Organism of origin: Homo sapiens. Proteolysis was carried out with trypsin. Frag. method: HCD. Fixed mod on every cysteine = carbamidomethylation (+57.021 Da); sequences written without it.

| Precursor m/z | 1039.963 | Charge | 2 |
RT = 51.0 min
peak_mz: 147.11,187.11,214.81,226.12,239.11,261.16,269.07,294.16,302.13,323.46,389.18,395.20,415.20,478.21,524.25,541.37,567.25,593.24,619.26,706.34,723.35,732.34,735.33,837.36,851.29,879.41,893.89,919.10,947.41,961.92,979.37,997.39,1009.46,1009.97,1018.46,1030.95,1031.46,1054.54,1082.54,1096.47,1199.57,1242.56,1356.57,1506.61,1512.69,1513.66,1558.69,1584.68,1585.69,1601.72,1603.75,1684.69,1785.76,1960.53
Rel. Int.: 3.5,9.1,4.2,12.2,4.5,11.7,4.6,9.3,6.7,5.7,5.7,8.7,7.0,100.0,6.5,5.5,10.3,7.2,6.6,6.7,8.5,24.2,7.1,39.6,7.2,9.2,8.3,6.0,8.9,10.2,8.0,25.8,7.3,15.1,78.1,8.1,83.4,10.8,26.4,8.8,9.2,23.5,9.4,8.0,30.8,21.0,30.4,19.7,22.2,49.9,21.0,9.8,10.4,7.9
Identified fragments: y1 +K at 147.11, y2 +N at 261.16, y4 +GC at 478.21, y5 +D at 593.24, y7 +PF at 837.36, y8 +C at 997.39, y9 +V at 1096.47, y11 +PY at 1356.57, y12 +R at 1512.69, y15 +TGD at 1785.76, y16++ +H at 961.92, b2 +(carb)-IH at 294.16, b3 +T at 395.20, b5 +GD at 567.25, b6 +R at 723.35, b9 +PYV at 1082.54, b10 +C at 1242.56, b13 +PFD at 1601.72, y8-H2O at 979.37, b6-NH3 at 706.34, b12-NH3++ at 735.33, b13-NH3 at 1584.68, p-H2O++ at 1030.95, p-NH3++ at 1031.46, internal HT at 239.11, b13-NH3 M+1 at 1585.69
Peptide call: (carb)-IHTGDRPYVCPFDGCNK
Estimated confidence: secure, 99%
Alternatives: n/a
Formula: C88H131N27O28S2
Share of listed intensity explained: 61%
Backbone bonds with an ion: 12 of 16
Protein match: Transcriptional repressor protein YY1 (YY1, P25490)
Protein positions: 376-392
Species: Homo sapiens
Measured neutral mass: 2077.911 Da